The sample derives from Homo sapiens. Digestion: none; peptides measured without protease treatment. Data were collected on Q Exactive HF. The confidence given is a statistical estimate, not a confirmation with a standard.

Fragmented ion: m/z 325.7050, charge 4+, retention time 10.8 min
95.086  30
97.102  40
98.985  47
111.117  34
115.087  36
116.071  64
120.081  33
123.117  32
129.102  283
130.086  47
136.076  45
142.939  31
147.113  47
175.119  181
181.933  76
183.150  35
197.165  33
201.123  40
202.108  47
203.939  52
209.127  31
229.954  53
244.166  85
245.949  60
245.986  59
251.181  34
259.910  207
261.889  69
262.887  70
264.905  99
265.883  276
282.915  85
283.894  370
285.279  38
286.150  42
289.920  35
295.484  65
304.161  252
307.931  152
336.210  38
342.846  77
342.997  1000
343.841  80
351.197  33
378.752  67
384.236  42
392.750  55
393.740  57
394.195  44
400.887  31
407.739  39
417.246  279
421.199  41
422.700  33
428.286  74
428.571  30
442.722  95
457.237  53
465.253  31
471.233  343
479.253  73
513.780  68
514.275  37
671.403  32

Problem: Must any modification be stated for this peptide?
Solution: Modifications to report: none.

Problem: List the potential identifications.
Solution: KVISKDLVIER (prob. 99%)

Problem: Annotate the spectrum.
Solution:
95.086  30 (?)
97.102  40 (?)
98.985  47 (?)
111.117  34 (?)
115.087  36 (?)
116.071  64 (?)
120.081  33 (?)
123.117  32 (?)
129.102  283 (?)
130.086  47 (?)
136.076  45 (?)
142.939  31 (?)
147.113  47 (?)
175.119  181 (y1)
181.933  76 (?)
183.150  35 (?)
197.165  33 (?)
201.123  40 (?)
202.108  47 (?)
203.939  52 (?)
209.127  31 (y3^2)
229.954  53 (?)
244.166  85 (?)
245.949  60 (?)
245.986  59 (?)
251.181  34 (?)
259.910  207 (?)
261.889  69 (?)
262.887  70 (?)
264.905  99 (?)
265.883  276 (?)
282.915  85 (?)
283.894  370 (?)
285.279  38 (?)
286.150  42 (y2-H2O)
289.920  35 (?)
295.484  65 (?)
304.161  252 (y2)
307.931  152 (?)
336.210  38 (b6^2)
342.846  77 (?)
342.997  1000 (?)
343.841  80 (?)
351.197  33 (?)
378.752  67 (?)
384.236  42 (b7-NH3^2)
392.750  55 (b7^2)
393.740  57 (?)
394.195  44 (?)
400.887  31 (?)
407.739  39 (?)
417.246  279 (y3)
421.199  41 (?)
422.700  33 (?)
428.286  74 (b4)
428.571  30 (?)
442.722  95 (?)
457.237  53 (?)
465.253  31 (?)
471.233  343 (?)
479.253  73 (?)
513.780  68 (?)
514.275  37 (?)
671.403  32 (b6)

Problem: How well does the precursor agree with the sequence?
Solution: Calculation gives m/z 325.7053, hence an error of -1.0 ppm.

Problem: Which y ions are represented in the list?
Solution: y1, y2 and y3.

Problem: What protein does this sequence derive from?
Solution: Protein PRRC2C (PRRC2C, Q9Y520), residues 1140 to 1150.